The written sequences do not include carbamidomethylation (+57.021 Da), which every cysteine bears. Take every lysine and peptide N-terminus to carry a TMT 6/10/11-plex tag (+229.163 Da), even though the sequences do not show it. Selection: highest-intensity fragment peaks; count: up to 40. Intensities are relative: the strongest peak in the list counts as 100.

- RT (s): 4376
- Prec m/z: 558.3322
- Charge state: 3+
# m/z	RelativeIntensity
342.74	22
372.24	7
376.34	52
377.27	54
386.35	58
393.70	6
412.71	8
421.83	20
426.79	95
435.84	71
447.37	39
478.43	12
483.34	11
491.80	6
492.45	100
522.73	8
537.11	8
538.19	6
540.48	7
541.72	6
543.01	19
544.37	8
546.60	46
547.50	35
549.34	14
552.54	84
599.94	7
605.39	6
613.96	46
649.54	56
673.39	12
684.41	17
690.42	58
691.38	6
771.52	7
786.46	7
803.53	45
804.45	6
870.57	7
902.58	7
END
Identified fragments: y1 (376.34), y2 (447.37), y4 (690.42), y5 (803.53), y6 (902.58), b1 (377.27), b4 (684.41), b4^2 (342.74), b5 (771.52), b5^2 (386.35), b6 (870.57), b6^2 (435.84), b7^2 (492.45), b9^2 (613.96), b10^2 (649.54), y3-NH3 (544.37), y4-NH3 (673.39), y5-NH3 (786.46), b7-H2O^2 (483.34), p-H2O^3 (552.54), y4 isotope (691.38), y5 isotope (804.45)
Candidate peptides:
* FVAHSVLENAK (0.99)
PTMs: only the fixed ones
Error: +2.0 ppm
Intensity explained: 71%
Protein: TNF receptor-associated factor 5 (TRAF5, O00463)
Residues: 524-534
Species: Homo sapiens
Neutral mass: 1671.975 Da

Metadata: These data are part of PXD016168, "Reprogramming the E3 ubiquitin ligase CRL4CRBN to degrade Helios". Sample organism: Homo sapiens. Recorded for this sample: run type: fraction series; strain: Jurkat; material: cells; health: T-cell acute lymphoblastic leukemia cell line; time: 4 hours; tmt channels: vehicle (DMSO) x3, ALV1 1 µM, ALV2 1 µM; fraction: 8. Enzymatic digestion was performed using trypsin. Setup: Orbitrap Fusion Lumos, CID. Fragment m/z values are accurate only to about 0.5.